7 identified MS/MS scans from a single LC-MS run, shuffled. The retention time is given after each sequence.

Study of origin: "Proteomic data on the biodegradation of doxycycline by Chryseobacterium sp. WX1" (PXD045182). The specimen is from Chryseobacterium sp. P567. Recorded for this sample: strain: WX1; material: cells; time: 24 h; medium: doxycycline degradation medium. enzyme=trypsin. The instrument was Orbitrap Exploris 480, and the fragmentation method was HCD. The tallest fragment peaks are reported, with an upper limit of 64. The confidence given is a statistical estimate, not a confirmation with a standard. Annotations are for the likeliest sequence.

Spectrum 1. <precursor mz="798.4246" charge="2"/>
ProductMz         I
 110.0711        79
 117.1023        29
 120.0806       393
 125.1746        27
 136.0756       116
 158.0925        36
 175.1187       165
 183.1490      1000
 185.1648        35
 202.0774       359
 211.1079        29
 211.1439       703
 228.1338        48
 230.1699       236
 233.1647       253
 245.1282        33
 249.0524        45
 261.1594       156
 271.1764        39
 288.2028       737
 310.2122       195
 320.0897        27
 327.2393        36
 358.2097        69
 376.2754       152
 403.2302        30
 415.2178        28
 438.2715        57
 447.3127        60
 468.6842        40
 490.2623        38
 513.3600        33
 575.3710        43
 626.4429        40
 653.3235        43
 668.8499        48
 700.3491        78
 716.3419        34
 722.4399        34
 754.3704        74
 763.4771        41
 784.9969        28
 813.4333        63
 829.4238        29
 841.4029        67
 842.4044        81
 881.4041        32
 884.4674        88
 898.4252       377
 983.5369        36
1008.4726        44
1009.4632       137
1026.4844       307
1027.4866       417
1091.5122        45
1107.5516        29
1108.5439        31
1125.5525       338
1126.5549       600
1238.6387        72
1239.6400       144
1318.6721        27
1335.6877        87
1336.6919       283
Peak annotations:
120.08,immonium F
136.08,immonium Y
158.09,y1-NH3
175.12,y1
183.15,int. PI-CO
211.14,int. PI
228.13,int. VQ
233.16,a2
245.13,int. FP
261.16,b2
271.18,y2-NH3
288.20,y2
310.21,int. PIV
358.21,b3
403.23,y3
438.27,int. PIVQ
490.26,y4
653.32,y5
754.37,y6
841.40,y7
881.40,y8-NH3
898.43,y8
1008.47,y9-H2O
1009.46,y9-NH3
1026.48,y9
1107.55,y10-H2O
1125.55,y10
1238.64,y11
1318.67,y12-NH3
1335.69,y12
Peptide: LFPIVQGSTYSDLR
Chance of being right: 0.99
Eluted at 33.7 min

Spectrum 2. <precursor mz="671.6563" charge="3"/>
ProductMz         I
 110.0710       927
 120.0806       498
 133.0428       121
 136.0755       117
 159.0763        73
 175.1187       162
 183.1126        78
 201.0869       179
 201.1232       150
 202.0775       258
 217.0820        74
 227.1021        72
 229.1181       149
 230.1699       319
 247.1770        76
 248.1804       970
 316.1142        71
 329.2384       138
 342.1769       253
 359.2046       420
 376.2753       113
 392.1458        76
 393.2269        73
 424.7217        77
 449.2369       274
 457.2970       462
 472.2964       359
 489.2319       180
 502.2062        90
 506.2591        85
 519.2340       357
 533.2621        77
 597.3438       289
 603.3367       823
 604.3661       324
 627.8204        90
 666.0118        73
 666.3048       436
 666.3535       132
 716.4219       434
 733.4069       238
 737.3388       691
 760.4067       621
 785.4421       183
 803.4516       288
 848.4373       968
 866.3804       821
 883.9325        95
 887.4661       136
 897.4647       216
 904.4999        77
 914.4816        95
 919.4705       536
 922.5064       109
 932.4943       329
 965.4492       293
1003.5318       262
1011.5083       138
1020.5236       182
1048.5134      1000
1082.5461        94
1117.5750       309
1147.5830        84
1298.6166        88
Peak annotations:
120.08,immonium F
133.04,immonium C(cam)
175.12,y1
201.09,int. AE
201.12,int. EV-CO
229.12,int. EV
230.17,tag ion
316.11,int. EDA
329.24,b1
342.18,y3-NH3
359.20,y3
392.15,int. FED
457.30,b2
502.21,y4-NH3
519.23,y4
604.37,b3
666.30,y5
733.41,b4
737.34,y6
848.44,b5
866.38,y7
919.47,b6
965.45,y8
1020.52,a7
1048.51,b7
1147.58,b8
Peptide: [+229.1629]-VQFEDAEVEAFC[+57.0215]PSR
Chance of being right: 0.99
Eluted at 34.7 min

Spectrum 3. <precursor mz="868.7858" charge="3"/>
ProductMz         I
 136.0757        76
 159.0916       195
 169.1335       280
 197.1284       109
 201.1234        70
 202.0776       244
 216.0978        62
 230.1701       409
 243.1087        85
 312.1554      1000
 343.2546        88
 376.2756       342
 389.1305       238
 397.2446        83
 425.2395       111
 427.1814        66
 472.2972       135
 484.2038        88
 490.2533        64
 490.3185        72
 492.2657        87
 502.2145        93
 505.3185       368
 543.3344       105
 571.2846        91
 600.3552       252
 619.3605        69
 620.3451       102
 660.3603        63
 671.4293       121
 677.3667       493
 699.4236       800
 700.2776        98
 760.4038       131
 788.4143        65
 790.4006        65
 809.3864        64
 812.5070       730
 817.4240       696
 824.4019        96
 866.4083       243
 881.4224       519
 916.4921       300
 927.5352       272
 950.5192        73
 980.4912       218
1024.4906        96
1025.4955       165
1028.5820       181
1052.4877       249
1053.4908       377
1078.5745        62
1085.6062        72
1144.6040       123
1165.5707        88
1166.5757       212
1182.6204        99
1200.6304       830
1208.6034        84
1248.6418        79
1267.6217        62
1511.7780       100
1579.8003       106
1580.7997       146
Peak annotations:
169.13,int. PV-CO
197.13,int. PV
230.17,tag ion
312.16,int. DPV
343.25,b1
376.28,y1
389.13,int. N[+0.9840]TGD
425.24,int. PVDI
427.18,int. DPVD
472.30,b2
505.32,y2
543.33,b3
600.36,b4
620.35,y3
671.43,a5
677.37,y4
699.42,b5
760.40,y5-CH4SO
812.51,b6
817.42,y6-CH4SO
824.40,y5
881.42,y6
916.49,y7-CH4SO
927.54,b7
980.49,y7
1028.58,b8
1085.61,b9
1144.60,y9-CH4SO
1182.62,b10-H2O
1200.63,b10
1208.60,y9
1511.78,b13
Peptide: [+229.1629]-IEAGVIN[+0.9840]TGDPVDIVGM[+15.9949]GDEK[+229.1629]
Chance of being right: 0.99
Eluted at 36.6 min

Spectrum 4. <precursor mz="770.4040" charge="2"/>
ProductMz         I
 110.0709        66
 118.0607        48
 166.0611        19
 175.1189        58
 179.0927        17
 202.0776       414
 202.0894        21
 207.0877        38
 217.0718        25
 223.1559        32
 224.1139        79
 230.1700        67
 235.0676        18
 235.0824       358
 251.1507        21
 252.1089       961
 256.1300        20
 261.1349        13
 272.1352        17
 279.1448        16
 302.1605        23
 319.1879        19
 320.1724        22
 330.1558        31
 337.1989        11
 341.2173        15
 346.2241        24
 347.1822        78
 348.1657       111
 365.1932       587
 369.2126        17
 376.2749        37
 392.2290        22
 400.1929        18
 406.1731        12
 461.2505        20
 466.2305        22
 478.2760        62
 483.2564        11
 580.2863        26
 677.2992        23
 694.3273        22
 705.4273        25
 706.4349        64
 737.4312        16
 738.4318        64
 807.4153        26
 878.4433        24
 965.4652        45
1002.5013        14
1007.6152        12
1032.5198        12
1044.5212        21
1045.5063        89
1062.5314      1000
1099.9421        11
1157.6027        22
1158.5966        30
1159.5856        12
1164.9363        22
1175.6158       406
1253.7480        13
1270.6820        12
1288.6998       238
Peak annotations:
110.07,immonium H
175.12,y1
223.16,int. HI-CO
224.11,a2
235.08,b2-NH3
251.15,int. HI
252.11,b2
256.13,int. PSA
272.14,y2-NH3
337.20,a3
347.18,b3-H2O
348.17,b3-NH3
365.19,b3
369.21,int. IPSA
400.19,y3-NH3
406.17,int. NYQ
461.25,b4-NH3
478.28,b4
483.26,int. PSALN
580.29,y4
677.30,y5-NH3
694.33,y5
807.42,y6
878.44,y7
1044.52,y9-H2O
1045.51,y9-NH3
1062.53,y9
1157.60,y10-H2O
1158.60,y10-NH3
1175.62,y10
1270.68,y11-H2O
1288.70,y11
Peptide: NHIIPSALNYQNR
Chance of being right: 0.99
Eluted at 21.3 min

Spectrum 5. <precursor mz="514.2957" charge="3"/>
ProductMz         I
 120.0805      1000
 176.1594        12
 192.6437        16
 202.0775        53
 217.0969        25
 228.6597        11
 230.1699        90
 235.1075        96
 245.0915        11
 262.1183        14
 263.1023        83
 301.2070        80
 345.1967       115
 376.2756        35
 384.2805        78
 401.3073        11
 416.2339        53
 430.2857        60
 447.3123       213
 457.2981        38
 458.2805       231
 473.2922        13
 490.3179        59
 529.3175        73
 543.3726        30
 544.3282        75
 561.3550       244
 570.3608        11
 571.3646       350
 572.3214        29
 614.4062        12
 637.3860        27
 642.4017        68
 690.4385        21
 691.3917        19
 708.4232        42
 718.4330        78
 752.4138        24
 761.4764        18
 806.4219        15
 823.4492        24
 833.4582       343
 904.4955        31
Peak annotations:
120.08,immonium F
230.17,tag ion
235.11,int. FD-CO
262.12,int. FN
263.10,int. FD
345.20,b1
430.29,a2
447.31,y2
458.28,b2
543.37,a3
544.33,y3-NH3
561.36,y3
571.36,b3
690.44,a4
691.39,y4-NH3
708.42,y4
718.43,b4
806.42,y5-NH3
823.45,y5
833.46,b5
Peptide: [+229.1629]-DILFDFNK[+229.1629]A
Chance of being right: 0.99
Eluted at 40.7 min

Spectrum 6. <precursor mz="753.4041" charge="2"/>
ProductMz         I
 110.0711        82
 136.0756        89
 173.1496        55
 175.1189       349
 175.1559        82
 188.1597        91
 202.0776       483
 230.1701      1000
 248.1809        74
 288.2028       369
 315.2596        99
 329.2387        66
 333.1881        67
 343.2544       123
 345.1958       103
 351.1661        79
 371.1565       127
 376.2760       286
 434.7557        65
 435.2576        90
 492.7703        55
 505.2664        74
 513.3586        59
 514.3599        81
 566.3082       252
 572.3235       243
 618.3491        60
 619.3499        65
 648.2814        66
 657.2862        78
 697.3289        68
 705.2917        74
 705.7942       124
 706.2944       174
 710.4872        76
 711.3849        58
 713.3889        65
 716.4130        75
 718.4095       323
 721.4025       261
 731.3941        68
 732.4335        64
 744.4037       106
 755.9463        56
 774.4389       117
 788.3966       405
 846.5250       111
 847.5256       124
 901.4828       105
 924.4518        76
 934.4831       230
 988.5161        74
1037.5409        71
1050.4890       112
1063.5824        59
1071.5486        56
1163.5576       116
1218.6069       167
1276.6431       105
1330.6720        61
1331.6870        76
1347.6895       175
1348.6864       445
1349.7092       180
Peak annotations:
175.12,y1
230.17,tag ion
288.20,y2
315.26,a1
343.25,b1
572.32,b3
718.41,y6
744.40,prec-H2O 2+
788.40,b5
901.48,b6
934.48,y8
988.52,b7
1071.55,b8-H2O
1163.56,y10
1218.61,b9
1331.69,b10
Peptide: [+229.1629]-LNDTDISTEIR
Chance of being right: 0.99
Eluted at 27.9 min

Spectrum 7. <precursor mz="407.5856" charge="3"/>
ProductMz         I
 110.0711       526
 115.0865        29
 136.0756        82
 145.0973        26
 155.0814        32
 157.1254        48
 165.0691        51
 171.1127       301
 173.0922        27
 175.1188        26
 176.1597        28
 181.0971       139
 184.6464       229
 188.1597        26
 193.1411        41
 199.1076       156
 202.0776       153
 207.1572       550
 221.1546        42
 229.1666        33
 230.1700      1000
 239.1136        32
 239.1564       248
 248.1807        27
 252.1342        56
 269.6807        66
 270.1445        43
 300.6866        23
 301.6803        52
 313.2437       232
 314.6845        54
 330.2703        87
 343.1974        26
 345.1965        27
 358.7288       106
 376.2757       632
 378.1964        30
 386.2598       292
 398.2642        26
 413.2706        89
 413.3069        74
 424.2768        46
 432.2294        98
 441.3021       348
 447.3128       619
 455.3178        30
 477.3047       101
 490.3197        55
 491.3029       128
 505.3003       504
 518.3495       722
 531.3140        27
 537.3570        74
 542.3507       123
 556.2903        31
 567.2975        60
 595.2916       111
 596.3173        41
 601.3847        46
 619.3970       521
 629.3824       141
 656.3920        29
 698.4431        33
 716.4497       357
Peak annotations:
230.17,tag ion
252.13,int. PTA-H2O
270.14,int. PTA
301.68,b3 2+
343.20,b4-H2O 2+
358.73,y5 2+
376.28,y1
441.30,b2-CH4SO
447.31,y2
477.30,a2
505.30,b2
518.35,y3
537.36,y6 2+
601.38,y4-H2O
619.40,y4
698.44,y5-H2O
716.45,y5
Peptide: M[+15.9949]K[+229.1629]PTAAK[+229.1629]
Chance of being right: 0.99
Eluted at 11.4 min